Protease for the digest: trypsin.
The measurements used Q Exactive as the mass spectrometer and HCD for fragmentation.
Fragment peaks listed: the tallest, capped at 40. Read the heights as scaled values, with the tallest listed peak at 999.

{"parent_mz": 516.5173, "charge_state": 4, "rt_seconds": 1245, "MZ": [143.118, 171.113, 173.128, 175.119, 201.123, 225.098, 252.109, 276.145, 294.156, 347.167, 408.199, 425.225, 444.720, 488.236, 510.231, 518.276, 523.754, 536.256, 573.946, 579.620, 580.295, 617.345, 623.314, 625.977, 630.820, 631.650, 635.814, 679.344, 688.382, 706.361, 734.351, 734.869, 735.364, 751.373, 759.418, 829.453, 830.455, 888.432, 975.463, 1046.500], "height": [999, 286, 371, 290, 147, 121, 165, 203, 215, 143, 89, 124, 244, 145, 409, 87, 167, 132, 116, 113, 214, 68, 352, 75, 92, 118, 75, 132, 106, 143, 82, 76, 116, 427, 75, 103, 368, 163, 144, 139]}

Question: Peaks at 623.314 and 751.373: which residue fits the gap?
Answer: The peaks are 128.059 apart, matching glutamine (Q) with residue mass 128.059.

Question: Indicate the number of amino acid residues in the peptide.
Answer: A total of 19 residues.

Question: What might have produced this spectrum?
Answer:
- GLGVHNQPTLASHQIYGDR [99%]

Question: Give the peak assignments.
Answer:
143.12 → a2
171.11 → b2
175.12 → y1
225.10 → int. SH
252.11 → int. HN
294.16 → int. GVH
347.17 → y3
408.20 → int. GVHN
444.72 → y7²⁺
488.24 → y8²⁺
510.23 → y4
523.75 → y9²⁺
579.62 → y15³⁺
580.30 → y10²⁺
623.31 → y5
630.82 → y11²⁺
631.65 → y17³⁺
679.34 → y12²⁺
706.36 → b7
734.35 → y6-NH3
734.87 → y13-NH3²⁺
735.36 → y13-NH3²⁺ iso1
751.37 → y6
888.43 → y7
975.46 → y8
1046.50 → y9